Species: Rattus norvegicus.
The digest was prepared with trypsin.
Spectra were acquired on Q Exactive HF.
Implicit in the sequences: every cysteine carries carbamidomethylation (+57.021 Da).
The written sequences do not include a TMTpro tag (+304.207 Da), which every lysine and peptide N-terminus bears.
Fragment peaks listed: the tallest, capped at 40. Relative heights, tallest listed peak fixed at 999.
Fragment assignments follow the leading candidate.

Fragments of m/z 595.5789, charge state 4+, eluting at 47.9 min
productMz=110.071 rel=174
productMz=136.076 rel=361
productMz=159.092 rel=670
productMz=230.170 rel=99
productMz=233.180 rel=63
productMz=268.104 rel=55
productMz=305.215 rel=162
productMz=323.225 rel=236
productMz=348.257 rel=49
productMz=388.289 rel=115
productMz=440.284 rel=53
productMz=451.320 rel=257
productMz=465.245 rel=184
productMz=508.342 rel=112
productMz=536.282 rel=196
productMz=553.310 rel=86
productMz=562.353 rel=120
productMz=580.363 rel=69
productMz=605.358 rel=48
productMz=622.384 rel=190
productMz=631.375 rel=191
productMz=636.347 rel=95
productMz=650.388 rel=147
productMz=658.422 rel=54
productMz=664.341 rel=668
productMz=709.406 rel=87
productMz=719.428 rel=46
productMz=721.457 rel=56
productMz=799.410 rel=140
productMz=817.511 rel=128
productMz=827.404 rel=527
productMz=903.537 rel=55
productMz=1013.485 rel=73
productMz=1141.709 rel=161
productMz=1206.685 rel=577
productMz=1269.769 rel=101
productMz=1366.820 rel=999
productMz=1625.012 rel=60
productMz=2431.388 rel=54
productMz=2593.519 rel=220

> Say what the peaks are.
* 451.320 = y1 +K
* 580.363 = y2 +E
* 709.406 = y3 +E
* 1141.709 = y4 +K
* 1269.769 = y5 +Q
* 1366.820 = y6 +P
* 465.245 = b1 +C
* 536.282 = b2 +A
* 664.341 = b3 +Q
* 827.404 = b4 +Y
* 1013.485 = b5 +W
* 562.353 = y2-H2O
* 636.347 = a3
* 799.410 = a4
* 658.422 = PQK internal
* 136.076 = imm(Y)
* 159.092 = imm(W)
* 305.215 = whole tag

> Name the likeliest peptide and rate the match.
1) CAQYWPQKEEK [near certain, 99%]